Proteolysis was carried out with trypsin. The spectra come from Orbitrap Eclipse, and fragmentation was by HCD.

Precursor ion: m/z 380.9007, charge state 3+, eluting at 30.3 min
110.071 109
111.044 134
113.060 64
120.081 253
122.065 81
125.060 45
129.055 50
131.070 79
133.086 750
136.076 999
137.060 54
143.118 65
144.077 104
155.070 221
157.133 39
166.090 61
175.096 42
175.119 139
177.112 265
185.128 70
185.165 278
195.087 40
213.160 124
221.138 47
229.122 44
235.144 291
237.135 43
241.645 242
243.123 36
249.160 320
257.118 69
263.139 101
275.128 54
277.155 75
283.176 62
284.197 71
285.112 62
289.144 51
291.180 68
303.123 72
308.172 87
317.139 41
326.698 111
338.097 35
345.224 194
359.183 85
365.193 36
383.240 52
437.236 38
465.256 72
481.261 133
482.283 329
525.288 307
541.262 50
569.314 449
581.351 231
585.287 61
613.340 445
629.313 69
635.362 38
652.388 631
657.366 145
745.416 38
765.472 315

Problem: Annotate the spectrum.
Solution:
110.07,Imm-H
136.08,Imm-Y
157.13,internal IA-28
175.12,y1
185.13,internal IA
185.17,internal VI-28
195.09,internal HG
213.16,internal VI
235.14,internal YV-28
237.14,internal VH
241.65,y4^2+
249.16,a2
263.14,internal YV
277.16,b2
284.20,internal VIA
291.18,y5^2+
308.17,internal AVH
326.70,y6^2+
345.22,y3
365.19,internal AVHG
383.24,y7^2+
465.26,y4-17
482.28,y4
581.35,y5
635.36,y6-17
652.39,y6
765.47,y7

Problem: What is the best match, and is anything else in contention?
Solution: LYVIAVHGIR
Confidence in the match: 99%